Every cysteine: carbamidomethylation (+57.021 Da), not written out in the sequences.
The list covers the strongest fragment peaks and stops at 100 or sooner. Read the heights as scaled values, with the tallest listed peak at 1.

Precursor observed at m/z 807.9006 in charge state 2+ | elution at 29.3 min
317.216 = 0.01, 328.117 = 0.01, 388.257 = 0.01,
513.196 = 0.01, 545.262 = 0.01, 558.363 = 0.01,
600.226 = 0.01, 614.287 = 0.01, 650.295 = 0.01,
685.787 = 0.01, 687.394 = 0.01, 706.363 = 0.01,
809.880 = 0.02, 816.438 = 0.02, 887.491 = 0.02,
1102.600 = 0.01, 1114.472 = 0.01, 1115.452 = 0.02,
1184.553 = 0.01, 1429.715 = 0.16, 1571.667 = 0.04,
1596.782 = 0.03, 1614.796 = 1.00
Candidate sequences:
1. GGAPDDSKAEEGLAAVK (near certain)
Error: -1.9 ppm
Bond coverage: 10 of 16
From protein: Alanine--tRNA ligase (alaS, Q9A5C1)
Taxon: Caulobacter vibrioides
Measured neutral mass: 1613.787 Da
Specificity: one end was not made by the enzyme
Residues the ladder does not order: G1-A3, P4-D6, A15-K17
Peak identities: 317.216 y3+, 328.117 int(PDD), 388.257 y4+, 513.196 b6+, 558.363 y6+, 600.226 b7+, 614.287 b13++, 687.394 y7+, 706.363 y14-H2O++, 816.438 y8+, 887.491 y9+, 1102.600 y11+, 1114.472 b12+, 1429.715 y14+, 1614.796 parent+

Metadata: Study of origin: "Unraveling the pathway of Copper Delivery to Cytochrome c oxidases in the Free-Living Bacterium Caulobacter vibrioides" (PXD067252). Derived from Caulobacter vibrioides NA1000. Conditions of this sample: strain: NA1000; material: whole cells. Protease used: trypsin. The mass spectrometer used for acquisition was timsTOF Pro.